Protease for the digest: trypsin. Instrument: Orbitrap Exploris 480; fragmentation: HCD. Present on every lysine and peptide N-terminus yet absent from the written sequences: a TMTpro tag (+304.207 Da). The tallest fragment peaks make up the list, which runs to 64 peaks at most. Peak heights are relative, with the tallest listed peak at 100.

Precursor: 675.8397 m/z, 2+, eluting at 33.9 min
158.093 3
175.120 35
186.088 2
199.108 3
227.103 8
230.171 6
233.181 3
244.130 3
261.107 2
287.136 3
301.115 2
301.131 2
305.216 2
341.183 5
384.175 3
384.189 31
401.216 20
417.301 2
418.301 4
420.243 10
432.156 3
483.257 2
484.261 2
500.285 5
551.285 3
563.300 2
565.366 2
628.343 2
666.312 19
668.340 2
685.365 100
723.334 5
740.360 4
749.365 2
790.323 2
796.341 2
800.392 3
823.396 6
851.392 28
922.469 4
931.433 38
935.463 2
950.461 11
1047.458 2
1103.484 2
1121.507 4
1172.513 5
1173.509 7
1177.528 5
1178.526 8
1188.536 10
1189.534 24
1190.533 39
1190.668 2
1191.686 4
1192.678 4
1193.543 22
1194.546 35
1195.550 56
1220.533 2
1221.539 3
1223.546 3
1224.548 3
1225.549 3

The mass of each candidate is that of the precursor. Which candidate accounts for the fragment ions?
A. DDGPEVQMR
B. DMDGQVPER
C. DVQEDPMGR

Option B. How many b and y ions does each candidate match? 3 for A, 13 for B and 3 for C.

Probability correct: 0.99
Annotated peaks:
ion	m/z
y1	175.120
y3	401.216
y4	500.285
y5	628.343
y6	685.365
y7	800.392
y8	931.433
b1	420.243
b2	551.285
b3	666.312
b4	723.334
b5	851.392
b6	950.461
y1-NH3	158.093
y2-NH3	287.136
y3-NH3	384.189
y4-NH3	483.257
y6-NH3	668.340
a5	823.396
a6	922.469
GQ internal	186.088
PE-CO internal	199.108
PE internal	227.103
DGQ internal	301.115
MDGQ internal	432.156
tag ion	305.216